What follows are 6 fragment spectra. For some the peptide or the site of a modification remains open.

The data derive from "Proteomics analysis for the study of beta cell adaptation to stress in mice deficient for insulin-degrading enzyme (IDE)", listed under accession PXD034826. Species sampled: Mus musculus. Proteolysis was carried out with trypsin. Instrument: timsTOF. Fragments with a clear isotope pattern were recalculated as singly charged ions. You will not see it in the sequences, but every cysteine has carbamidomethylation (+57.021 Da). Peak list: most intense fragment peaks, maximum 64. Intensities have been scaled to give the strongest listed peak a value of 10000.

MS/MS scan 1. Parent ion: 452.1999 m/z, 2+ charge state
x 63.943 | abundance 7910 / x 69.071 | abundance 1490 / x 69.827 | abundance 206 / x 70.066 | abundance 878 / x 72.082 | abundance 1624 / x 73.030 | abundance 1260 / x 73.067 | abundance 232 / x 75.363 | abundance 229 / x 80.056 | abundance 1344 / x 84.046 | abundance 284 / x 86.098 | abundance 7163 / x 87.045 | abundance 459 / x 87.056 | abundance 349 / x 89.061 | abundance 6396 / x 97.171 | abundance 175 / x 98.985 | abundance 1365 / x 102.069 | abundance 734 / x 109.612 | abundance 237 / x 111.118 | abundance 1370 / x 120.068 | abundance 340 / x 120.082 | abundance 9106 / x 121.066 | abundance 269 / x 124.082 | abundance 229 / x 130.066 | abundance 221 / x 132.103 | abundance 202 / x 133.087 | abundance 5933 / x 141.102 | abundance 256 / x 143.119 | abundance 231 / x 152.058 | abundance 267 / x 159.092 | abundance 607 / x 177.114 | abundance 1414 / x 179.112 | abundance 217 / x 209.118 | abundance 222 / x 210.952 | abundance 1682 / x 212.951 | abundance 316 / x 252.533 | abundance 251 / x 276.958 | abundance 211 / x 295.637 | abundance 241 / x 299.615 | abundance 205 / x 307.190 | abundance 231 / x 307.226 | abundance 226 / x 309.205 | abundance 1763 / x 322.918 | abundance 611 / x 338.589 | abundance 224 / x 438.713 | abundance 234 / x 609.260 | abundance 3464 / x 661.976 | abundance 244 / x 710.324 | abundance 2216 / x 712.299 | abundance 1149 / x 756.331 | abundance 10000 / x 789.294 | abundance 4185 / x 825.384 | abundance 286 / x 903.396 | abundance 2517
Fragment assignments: 756.331 y6, 903.396 parent, 120.082 immonium F
Top hit: FDTFDMK
How sure: low

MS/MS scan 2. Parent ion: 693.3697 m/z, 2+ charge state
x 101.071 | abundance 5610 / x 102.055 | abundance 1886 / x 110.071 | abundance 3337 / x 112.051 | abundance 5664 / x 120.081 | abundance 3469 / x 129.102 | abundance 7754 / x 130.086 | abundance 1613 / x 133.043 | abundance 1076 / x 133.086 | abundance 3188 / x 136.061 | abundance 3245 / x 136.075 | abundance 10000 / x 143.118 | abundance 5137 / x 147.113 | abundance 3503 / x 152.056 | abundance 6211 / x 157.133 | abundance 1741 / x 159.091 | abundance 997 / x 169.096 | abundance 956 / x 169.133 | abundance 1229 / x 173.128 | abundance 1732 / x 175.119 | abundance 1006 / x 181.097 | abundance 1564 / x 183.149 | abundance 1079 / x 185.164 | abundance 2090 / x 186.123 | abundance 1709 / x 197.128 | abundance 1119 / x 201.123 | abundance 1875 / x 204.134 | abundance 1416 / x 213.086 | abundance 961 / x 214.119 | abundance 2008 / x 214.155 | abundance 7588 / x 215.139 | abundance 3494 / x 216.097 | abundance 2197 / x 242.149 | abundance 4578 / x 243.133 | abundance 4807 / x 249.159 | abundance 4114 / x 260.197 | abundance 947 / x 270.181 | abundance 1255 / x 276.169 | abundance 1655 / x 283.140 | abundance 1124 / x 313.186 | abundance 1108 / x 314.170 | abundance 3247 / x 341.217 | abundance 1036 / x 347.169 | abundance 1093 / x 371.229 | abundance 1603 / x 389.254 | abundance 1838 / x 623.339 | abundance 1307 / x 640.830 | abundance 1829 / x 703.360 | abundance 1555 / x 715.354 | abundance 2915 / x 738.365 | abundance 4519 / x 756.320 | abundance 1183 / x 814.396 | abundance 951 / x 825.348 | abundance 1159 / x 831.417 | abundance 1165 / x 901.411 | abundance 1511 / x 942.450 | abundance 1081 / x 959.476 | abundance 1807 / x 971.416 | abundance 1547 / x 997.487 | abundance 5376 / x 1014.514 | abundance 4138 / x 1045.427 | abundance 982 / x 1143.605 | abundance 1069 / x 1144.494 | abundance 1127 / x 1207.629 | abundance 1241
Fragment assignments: 147.113 y1 +K, 703.360 y6, 831.417 y7 +Q, 959.476 y8 +Q, 1143.605 y10 +AL, 243.133 b2 +LE, 314.170 b3 +A, 129.102 y1-18, 130.086 y1-17, 814.396 y7-17, 942.450 y8-17, 215.139 a2, 101.071 immonium Q, 102.055 immonium E
Top hit: LEALQQAQEIDK
How sure: very high

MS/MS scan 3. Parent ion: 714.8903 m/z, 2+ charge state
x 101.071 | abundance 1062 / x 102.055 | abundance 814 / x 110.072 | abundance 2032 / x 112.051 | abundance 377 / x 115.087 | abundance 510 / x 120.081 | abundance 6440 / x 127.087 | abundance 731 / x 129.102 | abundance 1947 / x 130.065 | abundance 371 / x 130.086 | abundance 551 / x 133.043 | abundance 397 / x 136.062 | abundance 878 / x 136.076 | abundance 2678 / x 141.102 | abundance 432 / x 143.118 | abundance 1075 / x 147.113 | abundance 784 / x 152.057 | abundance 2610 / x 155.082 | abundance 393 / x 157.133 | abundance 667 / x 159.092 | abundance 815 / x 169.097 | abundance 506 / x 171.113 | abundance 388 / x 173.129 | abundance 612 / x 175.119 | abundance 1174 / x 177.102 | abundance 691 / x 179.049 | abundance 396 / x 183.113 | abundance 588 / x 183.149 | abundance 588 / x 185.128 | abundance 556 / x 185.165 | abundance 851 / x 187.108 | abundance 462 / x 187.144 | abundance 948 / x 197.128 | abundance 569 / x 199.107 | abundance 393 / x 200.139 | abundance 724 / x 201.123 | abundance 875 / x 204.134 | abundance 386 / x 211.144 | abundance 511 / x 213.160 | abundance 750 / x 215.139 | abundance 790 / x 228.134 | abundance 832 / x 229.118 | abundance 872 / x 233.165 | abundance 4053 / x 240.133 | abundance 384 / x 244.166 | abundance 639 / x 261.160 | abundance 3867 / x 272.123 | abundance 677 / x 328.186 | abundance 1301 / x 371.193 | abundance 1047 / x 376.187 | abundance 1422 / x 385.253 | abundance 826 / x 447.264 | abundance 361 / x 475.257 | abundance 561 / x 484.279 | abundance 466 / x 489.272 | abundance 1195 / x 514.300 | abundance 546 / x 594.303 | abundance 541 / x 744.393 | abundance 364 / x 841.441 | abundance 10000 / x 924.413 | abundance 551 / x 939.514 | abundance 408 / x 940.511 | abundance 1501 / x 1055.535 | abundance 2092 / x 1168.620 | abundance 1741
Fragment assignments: 175.119 y1 +R, 385.253 y3 +PL, 514.300 y4 +E, 744.393 y6 +TE, 841.441 y7 +P, 940.511 y8 +V, 1055.535 y9 +D, 1168.620 y10 +L, 261.160 b2 +LF, 489.272 b4 +LD, 233.165 a2, 171.113 internal PT-28, 183.149 internal PL-28, 197.128 internal VP, 199.107 internal PT, 201.123 internal LD-28, 211.144 internal PL, 229.118 internal LD, 328.186 internal LDV, 376.187 internal FLD, 475.257 internal FLDV, 102.055 immonium E, 120.081 immonium F
Top hit: LFLDVPTEEPLR
How sure: very high

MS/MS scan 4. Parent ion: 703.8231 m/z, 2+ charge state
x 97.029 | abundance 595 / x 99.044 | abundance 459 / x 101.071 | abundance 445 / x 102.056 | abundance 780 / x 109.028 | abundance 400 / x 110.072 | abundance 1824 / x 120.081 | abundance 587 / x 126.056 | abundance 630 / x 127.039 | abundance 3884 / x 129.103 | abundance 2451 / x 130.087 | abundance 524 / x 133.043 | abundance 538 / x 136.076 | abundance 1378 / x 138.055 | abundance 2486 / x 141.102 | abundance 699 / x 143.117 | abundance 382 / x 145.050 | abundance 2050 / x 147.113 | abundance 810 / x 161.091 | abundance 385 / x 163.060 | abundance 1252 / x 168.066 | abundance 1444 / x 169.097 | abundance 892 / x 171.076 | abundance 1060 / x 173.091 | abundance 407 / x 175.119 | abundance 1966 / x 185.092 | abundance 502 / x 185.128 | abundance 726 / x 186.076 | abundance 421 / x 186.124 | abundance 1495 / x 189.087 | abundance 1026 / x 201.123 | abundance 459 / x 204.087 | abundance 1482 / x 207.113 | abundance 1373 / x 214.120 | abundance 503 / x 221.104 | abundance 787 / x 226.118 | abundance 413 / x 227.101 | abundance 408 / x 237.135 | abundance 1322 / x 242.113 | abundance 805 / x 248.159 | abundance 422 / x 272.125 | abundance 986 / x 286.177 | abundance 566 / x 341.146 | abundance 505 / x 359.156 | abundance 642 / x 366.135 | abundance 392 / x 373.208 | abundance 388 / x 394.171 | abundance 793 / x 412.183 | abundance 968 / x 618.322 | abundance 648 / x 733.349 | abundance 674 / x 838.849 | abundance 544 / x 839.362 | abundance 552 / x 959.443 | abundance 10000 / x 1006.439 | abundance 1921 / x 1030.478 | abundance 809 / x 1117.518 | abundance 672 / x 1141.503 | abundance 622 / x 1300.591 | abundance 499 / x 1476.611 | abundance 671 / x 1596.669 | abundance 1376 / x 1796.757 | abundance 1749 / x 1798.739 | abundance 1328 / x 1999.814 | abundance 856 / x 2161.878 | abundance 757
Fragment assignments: 175.119 y1 +R, 618.322 y5, 733.349 y6 +D, 959.443 y8 +PE, 1030.478 y9 +A, 1117.518 y10 +S, 189.087 b2 +ST, 171.076 b2-18, 272.125 b3-18, 359.156 b4-18, 161.091 a2, 102.056 immonium E
Top hit: STTSAPEDEISNR
How sure: very high

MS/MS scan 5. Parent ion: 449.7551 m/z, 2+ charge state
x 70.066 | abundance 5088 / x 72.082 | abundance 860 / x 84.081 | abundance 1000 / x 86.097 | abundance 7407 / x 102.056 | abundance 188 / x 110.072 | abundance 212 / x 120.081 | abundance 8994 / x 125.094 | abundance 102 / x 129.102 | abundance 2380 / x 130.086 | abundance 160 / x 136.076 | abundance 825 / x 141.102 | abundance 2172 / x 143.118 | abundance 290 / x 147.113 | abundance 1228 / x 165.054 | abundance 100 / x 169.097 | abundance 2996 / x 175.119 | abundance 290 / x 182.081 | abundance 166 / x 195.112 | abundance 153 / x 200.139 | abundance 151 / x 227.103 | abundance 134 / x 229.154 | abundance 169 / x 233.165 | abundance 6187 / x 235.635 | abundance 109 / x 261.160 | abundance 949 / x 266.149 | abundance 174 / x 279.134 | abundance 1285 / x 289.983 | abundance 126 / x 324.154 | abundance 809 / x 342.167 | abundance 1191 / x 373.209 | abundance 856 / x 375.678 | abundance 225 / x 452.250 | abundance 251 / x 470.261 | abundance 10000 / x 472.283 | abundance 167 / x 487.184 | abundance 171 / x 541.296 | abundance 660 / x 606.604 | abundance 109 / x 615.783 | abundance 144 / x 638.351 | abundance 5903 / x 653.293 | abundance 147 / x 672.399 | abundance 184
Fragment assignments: 147.113 y1 +K, 373.209 y3 +PE, 470.261 y4 +P, 235.635 y4^2, 541.296 y5 +A, 638.351 y6 +P, 261.160 b2 +LF, 129.102 y1-18, 130.086 y1-17, 452.250 y4-18, 233.165 a2, 141.102 internal PA-28, 169.097 internal PA, 195.112 internal PP, 227.103 internal PE, 266.149 internal PAP, 324.154 internal PPE, 70.066 immonium P, 84.081 immonium K-17, 86.097 immonium L/I, 102.056 immonium E, 120.081 immonium F
Top hit: LFPAPPEK
How sure: very high

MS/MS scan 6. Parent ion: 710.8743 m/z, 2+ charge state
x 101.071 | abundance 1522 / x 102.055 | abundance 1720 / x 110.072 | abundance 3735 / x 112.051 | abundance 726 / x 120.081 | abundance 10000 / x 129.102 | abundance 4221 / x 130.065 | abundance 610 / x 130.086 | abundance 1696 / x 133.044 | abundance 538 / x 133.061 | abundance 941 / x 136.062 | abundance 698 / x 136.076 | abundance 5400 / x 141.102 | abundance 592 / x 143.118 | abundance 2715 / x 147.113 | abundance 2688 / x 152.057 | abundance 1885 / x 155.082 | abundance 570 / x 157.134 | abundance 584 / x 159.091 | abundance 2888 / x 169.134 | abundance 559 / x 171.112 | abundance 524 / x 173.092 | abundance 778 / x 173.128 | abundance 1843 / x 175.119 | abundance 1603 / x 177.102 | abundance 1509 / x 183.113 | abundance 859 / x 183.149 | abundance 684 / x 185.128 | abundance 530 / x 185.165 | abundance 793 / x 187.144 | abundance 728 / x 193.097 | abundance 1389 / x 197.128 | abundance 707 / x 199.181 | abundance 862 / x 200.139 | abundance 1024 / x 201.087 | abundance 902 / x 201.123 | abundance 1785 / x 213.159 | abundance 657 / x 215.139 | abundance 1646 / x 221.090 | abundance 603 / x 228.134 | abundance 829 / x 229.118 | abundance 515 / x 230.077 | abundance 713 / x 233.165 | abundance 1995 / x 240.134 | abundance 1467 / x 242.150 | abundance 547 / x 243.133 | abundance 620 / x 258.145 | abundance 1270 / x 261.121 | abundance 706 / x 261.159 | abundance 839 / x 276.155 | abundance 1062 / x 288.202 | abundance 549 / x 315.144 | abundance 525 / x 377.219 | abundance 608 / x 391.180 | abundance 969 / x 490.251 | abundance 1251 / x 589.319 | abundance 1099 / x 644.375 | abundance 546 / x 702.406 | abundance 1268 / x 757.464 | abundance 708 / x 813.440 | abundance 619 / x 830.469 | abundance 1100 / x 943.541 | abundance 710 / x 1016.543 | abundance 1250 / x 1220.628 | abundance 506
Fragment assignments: 147.113 y1 +K, 276.155 y2 +E, 391.180 y3 +D, 490.251 y4 +V, 589.319 y5 +V, 702.406 y6 +L, 830.469 y7 +Q, 1016.543 y8 +W, 1220.628 y10 +GF, 201.123 b2 +LS, 258.145 b3 +G, 129.102 y1-18, 130.086 y1-17, 813.440 y7-17, 183.113 b2-18, 240.134 b3-18, 173.128 a2, 101.071 immonium Q, 102.055 immonium E, 120.081 immonium F, 159.091 immonium W
Top hit: LSGFWQLVVDEK
How sure: very high